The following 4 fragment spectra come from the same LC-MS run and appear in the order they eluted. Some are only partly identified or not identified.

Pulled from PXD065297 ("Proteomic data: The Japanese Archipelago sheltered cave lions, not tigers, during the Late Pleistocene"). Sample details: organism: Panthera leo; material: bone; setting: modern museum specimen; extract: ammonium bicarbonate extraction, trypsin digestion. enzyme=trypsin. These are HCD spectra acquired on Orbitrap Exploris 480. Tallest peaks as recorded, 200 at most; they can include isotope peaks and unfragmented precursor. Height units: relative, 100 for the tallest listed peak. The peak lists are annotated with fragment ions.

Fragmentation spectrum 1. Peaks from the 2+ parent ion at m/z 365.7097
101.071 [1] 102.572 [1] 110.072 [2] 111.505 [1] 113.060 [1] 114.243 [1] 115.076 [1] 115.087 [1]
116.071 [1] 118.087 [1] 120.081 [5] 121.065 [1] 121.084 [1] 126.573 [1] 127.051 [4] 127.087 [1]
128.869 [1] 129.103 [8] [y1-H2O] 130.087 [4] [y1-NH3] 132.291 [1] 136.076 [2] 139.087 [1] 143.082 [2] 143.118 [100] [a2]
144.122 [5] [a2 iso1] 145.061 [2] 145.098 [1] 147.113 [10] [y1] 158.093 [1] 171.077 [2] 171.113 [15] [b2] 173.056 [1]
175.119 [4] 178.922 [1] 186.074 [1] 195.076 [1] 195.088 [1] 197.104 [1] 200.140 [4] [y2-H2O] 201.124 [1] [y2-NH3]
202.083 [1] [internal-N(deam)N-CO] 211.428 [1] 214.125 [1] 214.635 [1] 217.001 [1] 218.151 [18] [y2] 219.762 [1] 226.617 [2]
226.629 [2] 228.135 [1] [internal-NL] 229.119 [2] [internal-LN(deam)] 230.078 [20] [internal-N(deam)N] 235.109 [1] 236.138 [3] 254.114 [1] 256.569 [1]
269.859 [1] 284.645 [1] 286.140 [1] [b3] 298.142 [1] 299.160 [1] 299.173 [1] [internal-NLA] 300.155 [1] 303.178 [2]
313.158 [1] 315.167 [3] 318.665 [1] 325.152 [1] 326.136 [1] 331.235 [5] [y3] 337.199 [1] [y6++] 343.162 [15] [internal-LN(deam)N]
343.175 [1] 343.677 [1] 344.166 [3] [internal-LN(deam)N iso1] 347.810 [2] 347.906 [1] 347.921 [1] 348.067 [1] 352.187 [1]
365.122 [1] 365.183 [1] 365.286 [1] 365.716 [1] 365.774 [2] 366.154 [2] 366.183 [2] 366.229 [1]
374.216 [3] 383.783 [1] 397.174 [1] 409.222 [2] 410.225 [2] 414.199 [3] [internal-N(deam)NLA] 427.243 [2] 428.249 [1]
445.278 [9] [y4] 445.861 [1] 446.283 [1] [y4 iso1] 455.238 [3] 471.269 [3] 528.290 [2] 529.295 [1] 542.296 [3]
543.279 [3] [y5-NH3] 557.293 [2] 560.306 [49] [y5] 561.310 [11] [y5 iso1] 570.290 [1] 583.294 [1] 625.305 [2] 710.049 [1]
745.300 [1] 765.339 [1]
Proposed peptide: GLN(deam)NLAK, 0.95
Modifications: deamidation on N3 | Share of listed intensity explained: 70% | Measured neutral mass: 729.405 Da | Residues the ladder does not order: none

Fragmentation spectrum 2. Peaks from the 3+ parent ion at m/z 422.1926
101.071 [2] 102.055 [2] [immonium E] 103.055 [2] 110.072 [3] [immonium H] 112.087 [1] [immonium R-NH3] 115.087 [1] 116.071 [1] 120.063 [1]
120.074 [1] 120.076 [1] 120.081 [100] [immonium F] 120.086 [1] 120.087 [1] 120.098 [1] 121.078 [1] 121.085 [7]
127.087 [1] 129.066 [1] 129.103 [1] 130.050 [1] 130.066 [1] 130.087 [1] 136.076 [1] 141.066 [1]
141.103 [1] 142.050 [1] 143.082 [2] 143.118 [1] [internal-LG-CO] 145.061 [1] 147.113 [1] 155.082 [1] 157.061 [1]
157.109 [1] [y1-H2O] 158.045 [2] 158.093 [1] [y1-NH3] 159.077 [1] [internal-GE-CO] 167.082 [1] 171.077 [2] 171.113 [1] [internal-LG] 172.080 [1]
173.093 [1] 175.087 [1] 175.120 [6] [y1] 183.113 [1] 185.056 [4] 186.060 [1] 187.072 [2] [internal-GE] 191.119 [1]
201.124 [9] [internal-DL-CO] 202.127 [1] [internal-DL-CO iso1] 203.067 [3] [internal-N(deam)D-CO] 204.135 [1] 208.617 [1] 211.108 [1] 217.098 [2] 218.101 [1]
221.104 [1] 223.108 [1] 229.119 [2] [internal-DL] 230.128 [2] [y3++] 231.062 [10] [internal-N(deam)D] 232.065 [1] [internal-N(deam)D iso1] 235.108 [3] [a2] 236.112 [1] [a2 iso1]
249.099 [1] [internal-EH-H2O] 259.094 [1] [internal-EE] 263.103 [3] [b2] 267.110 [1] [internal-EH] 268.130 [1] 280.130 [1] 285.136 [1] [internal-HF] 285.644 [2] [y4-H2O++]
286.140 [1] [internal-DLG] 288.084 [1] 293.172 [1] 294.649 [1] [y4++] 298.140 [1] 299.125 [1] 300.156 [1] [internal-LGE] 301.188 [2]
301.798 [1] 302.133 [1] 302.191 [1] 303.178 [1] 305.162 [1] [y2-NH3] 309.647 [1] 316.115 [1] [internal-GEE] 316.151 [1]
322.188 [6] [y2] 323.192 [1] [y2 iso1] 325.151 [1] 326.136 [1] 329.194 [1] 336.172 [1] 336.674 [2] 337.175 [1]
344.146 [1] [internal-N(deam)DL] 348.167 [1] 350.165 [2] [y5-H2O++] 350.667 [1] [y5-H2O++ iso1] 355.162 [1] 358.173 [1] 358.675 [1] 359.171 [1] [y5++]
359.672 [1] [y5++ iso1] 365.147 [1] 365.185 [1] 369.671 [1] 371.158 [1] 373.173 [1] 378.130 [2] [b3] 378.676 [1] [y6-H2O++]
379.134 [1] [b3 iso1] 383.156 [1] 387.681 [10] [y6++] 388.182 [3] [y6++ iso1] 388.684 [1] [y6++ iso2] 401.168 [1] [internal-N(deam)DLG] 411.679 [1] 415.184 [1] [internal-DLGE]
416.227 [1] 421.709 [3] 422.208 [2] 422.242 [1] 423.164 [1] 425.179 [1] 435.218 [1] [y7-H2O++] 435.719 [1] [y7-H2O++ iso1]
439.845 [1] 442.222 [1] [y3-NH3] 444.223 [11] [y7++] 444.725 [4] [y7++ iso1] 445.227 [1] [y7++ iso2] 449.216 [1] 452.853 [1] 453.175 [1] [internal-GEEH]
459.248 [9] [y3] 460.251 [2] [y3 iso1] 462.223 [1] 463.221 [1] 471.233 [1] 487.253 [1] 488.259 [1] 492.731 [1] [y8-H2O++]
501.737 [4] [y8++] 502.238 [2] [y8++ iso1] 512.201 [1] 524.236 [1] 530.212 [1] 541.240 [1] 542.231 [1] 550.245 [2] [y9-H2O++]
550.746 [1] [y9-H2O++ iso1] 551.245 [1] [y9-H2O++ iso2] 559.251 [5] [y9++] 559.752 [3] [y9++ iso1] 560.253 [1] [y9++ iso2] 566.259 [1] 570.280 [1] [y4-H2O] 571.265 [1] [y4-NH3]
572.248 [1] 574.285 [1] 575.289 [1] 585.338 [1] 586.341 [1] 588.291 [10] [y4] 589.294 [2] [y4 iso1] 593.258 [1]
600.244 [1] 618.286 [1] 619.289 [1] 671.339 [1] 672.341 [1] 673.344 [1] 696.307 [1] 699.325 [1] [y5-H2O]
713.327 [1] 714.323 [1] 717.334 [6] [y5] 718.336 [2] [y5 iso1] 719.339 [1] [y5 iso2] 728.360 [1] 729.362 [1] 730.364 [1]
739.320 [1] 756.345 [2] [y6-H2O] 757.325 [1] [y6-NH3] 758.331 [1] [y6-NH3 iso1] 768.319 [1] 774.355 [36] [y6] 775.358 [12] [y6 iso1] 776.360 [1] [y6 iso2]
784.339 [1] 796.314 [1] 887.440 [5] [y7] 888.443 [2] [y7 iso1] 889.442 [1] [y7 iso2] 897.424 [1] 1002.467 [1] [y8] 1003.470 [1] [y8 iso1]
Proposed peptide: FN(deam)DLGEEHFR, 0.99
Modifications: deamidation on N2 | Share of listed intensity explained: 80% | Measured neutral mass: 1263.556 Da | Residues the ladder does not order: none

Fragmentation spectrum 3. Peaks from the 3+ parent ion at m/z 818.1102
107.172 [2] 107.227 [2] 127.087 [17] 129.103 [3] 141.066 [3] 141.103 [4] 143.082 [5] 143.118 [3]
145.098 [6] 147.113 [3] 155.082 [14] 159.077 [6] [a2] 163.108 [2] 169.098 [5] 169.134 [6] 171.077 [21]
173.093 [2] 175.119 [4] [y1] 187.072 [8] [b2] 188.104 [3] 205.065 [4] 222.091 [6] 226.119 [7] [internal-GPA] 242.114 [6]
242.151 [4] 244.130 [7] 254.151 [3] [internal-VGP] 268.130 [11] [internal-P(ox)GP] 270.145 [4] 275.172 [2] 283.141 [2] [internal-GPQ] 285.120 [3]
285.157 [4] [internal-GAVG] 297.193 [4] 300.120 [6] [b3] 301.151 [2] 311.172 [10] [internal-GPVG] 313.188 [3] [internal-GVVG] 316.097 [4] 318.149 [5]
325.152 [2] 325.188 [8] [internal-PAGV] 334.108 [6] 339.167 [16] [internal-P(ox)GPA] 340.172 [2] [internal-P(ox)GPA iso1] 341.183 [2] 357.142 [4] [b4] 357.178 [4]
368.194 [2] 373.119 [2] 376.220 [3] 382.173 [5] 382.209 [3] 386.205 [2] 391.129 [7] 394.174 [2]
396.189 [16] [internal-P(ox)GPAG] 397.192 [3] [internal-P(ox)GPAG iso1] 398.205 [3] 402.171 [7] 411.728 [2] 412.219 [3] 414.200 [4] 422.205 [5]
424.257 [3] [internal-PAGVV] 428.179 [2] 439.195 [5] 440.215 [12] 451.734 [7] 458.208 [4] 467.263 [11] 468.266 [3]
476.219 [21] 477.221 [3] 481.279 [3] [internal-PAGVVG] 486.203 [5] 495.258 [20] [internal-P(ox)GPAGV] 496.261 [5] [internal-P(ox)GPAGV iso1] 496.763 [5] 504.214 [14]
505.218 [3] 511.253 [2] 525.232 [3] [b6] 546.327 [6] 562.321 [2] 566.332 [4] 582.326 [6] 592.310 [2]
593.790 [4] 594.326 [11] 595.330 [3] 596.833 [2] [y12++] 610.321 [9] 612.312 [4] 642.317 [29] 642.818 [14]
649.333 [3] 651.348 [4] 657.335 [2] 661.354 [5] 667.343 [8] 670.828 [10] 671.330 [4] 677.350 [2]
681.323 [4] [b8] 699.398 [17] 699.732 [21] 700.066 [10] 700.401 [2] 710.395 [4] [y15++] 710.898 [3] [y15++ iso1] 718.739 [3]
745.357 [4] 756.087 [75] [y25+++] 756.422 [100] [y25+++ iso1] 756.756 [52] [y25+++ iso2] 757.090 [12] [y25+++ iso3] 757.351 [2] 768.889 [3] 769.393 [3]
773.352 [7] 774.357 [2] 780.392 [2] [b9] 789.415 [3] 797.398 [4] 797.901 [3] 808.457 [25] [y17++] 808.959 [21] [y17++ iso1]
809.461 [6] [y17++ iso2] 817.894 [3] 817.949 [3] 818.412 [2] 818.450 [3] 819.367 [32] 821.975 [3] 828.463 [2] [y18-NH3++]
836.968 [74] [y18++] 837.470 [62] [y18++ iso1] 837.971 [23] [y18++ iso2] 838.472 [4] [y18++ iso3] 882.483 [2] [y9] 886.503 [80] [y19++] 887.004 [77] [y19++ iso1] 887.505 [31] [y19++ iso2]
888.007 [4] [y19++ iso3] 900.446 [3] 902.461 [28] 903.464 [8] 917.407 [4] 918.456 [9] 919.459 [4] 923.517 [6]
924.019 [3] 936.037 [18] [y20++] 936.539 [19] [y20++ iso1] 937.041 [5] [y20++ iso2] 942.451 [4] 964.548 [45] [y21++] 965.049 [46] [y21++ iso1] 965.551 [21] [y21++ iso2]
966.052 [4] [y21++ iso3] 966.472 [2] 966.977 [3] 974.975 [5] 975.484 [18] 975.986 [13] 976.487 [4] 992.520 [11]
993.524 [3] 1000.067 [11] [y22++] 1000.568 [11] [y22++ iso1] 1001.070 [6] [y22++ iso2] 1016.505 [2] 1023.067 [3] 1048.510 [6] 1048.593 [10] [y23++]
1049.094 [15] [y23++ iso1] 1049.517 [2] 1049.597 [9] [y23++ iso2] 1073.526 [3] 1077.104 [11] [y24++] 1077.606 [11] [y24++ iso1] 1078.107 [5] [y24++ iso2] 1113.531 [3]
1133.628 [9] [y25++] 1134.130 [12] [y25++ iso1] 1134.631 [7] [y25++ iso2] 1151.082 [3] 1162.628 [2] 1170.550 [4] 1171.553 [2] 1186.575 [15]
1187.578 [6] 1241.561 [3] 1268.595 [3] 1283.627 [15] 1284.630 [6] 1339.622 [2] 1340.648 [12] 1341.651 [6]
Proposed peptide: GEP(ox)GPAGVVGPVGAVGPRGPTGPQGIR, 0.40; something else, 0.60
Measured neutral mass: 2451.309 Da

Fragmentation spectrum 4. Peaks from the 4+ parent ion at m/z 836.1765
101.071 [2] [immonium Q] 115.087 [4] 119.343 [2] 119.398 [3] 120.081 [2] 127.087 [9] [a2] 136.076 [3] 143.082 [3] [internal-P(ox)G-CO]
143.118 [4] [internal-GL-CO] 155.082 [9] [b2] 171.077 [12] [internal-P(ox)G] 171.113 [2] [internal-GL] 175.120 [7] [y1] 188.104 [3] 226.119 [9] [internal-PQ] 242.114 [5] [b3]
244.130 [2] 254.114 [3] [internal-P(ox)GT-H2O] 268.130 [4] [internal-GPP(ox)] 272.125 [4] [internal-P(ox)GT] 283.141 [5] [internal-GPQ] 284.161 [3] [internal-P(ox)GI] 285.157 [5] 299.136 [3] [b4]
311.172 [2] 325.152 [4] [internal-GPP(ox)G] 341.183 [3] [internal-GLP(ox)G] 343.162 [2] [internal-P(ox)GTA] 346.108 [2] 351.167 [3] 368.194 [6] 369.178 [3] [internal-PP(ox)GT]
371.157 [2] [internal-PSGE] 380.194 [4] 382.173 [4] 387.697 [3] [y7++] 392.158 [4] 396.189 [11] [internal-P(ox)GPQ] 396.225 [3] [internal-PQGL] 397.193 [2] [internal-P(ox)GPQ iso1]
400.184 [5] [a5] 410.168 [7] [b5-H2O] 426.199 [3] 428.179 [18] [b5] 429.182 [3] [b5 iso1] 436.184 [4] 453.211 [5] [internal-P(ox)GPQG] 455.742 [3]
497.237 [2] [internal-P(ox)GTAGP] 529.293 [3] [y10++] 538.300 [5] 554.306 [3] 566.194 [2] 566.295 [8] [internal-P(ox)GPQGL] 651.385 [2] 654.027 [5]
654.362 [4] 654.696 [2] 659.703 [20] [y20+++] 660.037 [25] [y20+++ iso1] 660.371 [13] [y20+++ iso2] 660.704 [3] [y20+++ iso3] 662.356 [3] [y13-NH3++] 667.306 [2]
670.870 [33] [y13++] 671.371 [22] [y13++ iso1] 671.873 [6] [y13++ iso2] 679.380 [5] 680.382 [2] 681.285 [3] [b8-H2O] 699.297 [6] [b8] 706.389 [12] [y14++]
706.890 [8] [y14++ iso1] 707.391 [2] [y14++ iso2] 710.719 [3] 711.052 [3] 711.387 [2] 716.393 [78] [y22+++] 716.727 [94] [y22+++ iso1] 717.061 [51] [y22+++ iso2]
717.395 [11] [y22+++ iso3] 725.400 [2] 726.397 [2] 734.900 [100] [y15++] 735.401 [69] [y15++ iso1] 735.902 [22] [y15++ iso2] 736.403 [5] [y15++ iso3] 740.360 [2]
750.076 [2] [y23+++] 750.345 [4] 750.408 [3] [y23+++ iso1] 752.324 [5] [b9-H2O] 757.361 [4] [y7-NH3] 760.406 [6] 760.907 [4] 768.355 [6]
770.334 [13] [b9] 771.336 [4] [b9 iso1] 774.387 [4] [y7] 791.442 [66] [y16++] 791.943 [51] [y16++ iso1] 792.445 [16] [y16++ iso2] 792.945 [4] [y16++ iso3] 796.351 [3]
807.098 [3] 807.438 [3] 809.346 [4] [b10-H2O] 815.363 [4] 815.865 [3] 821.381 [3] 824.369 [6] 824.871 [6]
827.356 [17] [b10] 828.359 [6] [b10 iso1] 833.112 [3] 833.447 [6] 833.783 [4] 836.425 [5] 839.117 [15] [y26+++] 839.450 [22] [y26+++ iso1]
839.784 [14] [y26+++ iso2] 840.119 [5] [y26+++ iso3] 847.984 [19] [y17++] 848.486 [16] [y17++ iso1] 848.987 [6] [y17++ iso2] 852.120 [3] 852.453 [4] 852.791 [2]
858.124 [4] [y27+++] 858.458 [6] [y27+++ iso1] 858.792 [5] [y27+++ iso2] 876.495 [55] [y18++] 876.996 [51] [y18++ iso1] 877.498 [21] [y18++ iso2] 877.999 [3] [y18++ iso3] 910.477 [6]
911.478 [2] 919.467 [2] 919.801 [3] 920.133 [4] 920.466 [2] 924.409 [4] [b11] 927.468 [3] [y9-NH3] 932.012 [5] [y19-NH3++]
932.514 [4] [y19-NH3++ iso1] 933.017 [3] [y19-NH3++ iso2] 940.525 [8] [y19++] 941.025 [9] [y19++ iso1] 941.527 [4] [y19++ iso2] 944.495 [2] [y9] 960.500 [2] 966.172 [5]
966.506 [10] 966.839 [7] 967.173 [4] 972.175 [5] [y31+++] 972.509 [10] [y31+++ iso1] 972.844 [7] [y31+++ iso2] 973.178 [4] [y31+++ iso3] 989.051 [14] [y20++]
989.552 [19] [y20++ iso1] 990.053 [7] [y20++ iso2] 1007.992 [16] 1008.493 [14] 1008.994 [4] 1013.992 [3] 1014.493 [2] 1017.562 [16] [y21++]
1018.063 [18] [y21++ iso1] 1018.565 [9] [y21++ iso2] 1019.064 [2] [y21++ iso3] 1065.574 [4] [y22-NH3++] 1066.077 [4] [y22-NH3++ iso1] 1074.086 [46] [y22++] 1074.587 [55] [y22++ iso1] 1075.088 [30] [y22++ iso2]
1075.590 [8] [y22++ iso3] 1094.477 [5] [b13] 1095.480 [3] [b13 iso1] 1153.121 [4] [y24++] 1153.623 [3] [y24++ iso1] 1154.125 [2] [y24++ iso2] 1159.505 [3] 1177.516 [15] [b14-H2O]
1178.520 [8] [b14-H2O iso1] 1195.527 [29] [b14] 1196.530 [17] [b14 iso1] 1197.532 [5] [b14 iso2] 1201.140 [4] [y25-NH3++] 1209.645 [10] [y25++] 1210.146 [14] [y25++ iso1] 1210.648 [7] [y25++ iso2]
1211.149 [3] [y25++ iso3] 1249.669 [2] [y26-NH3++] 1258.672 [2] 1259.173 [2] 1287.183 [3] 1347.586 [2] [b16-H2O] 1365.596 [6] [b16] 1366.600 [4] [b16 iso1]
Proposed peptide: GPSGEP(ox)GTAGPP(ox)GTP(ox)GPQGLLGAP(ox)GILGLP(ox)GSRGER, 0.70; something else, 0.30
Measured neutral mass: 3340.677 Da